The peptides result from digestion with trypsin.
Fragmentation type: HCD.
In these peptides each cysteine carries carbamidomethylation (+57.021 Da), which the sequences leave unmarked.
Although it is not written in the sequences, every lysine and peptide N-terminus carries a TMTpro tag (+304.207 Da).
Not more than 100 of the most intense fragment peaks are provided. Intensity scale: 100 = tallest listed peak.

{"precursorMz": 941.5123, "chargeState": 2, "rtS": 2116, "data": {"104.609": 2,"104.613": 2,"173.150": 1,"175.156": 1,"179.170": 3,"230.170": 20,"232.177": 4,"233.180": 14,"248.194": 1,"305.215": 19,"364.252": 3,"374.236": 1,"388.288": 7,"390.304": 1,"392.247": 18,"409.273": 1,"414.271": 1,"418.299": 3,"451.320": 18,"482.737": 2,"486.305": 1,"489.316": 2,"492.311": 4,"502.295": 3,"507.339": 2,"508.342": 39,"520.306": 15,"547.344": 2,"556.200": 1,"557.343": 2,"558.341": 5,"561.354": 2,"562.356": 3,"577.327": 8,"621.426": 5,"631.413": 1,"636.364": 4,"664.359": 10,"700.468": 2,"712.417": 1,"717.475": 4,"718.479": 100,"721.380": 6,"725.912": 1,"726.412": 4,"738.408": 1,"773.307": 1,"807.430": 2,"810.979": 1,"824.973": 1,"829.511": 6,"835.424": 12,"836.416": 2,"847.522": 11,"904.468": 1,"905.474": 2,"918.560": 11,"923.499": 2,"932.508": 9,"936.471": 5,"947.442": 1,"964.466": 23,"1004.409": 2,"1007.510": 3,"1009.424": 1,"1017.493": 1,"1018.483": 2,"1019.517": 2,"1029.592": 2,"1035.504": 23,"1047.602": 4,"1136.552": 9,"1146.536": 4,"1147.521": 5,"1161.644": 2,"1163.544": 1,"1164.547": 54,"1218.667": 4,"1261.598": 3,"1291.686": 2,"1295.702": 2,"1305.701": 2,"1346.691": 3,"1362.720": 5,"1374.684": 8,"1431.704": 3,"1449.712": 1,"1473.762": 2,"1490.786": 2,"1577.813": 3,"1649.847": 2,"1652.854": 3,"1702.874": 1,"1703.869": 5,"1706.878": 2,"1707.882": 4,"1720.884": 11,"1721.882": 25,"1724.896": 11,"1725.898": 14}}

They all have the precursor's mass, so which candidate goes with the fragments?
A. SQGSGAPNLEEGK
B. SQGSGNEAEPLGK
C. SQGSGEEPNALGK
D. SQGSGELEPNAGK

SQGSGNEAEPLGK, option B. In terms of matched b and y ions, the counts are 14 for A, 24 for B, 16 for C and 14 for D.

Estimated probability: 99%
Interpreted peaks: y4 (718.479), b9 (1164.547), y2 (508.342), b8 (1035.504), b7 (964.466), whole tag (305.215), y1 (451.320), b1 (392.247), b2 (520.306), b6 (835.424), y6 (918.560), y5 (847.522), b4 (664.359), parent-H2O²⁺ (932.508), a9 (1136.552), b3 (577.327), b11 (1374.684), y5-H2O (829.511), b5 (721.380), y11 (1362.720), b9-NH3 (1147.521), y3 (621.426), a7 (936.471), y7 (1047.602), y9 (1218.667), a4 (636.364), a2 (492.311), b9-H2O (1146.536), b10 (1261.598), a8 (1007.510), a11 (1346.691), b2-H2O (502.295), b12 (1431.704), a1 (364.252), y4-H2O (700.468), y8 (1161.644), a6 (807.430), y12 (1490.786), y10 (1305.701), b8-NH3 (1018.483), y7-H2O (1029.592), y12-NH3 (1473.762), b8-H2O (1017.493), b7-NH3 (947.442)